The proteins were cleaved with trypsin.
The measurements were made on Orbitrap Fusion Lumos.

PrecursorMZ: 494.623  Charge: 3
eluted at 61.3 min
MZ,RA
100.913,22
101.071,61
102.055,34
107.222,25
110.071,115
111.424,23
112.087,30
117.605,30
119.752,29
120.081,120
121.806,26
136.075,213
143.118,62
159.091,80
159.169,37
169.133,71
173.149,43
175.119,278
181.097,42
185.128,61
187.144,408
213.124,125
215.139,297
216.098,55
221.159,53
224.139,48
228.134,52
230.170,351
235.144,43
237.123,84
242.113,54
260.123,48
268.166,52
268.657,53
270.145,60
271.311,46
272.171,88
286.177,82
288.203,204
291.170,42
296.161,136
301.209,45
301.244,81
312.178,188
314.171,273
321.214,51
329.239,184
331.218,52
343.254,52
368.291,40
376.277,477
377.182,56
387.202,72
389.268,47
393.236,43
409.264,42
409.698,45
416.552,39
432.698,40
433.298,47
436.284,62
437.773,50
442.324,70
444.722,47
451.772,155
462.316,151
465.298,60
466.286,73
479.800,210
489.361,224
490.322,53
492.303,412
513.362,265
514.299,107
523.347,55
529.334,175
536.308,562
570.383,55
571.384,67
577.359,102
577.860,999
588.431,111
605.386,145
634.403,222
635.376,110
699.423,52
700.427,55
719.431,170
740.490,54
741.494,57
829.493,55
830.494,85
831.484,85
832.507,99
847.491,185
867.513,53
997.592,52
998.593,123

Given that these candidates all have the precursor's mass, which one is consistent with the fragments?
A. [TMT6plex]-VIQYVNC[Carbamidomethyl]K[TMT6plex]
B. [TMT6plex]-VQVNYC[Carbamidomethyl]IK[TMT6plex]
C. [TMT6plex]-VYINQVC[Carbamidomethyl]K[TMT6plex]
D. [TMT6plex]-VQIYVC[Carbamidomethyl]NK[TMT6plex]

Answer: C

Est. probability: 0.99
Marked peaks: 376.277 y1, 536.308 y2, 268.657 y2(2+), 635.376 y3, 329.239 b1, 492.303 b2, 605.386 b3, 719.431 b4, 847.491 b5, 301.244 a1, 101.071 imm Q, 136.075 imm Y, 230.170 tag ion